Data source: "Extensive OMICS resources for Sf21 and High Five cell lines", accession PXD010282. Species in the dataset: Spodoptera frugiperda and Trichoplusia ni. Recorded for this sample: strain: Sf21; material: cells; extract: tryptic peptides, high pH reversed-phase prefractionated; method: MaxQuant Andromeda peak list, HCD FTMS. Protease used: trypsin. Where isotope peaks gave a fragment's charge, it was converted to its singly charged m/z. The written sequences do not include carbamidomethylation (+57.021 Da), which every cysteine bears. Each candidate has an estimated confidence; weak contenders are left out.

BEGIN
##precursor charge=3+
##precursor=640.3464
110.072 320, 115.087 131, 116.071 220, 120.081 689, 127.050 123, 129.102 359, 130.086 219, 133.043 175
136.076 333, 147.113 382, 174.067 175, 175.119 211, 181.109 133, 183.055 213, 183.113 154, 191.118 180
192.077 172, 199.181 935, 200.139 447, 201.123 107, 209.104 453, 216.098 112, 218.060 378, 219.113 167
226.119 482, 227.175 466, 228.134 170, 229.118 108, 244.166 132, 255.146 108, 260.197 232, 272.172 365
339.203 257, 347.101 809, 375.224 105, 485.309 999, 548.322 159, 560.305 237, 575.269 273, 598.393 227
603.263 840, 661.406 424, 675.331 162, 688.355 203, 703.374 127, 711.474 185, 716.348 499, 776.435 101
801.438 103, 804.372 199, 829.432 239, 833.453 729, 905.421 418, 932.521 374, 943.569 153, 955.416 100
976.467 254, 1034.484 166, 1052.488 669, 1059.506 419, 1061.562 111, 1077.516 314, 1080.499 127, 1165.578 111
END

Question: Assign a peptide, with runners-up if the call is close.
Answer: AHQEHIIM(ox)TMILPQIK, 99%

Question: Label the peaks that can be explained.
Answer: 147.113 y1 | 260.197 y2 | 485.309 y4 | 598.393 y5 | 711.474 y6 | 943.569 y8 | 209.104 b2 | 603.263 b5 | 716.348 b6 | 829.432 b7 | 976.467 b8 | 1077.516 b9 | 129.102 y1-H2O | 130.086 y1-NH3 | 1059.506 b9-H2O | 181.109 a2 | 575.269 a5 | 688.355 a6 | 801.438 a7 | 339.203 int(LPQ) | 110.072 immonium H

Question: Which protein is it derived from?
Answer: Protein phosphatase PP2A regulatory subunit A (LOC118270367, A0A9R0D6C8, Spodoptera frugiperda), residues 318 to 333; number of other genes with the same peptide: 2.

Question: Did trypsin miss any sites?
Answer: Missed sites: 0.